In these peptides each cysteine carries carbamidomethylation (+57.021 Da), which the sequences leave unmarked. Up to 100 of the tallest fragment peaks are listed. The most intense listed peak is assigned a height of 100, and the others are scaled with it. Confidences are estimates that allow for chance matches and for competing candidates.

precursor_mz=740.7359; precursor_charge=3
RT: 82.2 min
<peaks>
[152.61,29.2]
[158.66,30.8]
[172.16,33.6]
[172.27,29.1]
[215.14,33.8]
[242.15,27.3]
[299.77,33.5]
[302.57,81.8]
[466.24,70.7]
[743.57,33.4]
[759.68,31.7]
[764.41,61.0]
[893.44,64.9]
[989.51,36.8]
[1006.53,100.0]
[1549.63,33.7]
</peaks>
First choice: SEKDILVASGTIIENAIGYAR, probability 60%
Peaks accounted for: 466.24 y4, 764.41 y7, 893.44 y8, 1006.53 y9, 989.51 y9-NH3, 215.14 int(TI), 242.15 int(AIG)

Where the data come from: Sample: Aspergillus brasiliensis CBS 101740. Sample conditions: strain: CBS 101740; material: conidia; treatment: pulsed light; dose: 1.24 J/cm2. Digestion was done with trypsin. Spectra from Q Exactive HF.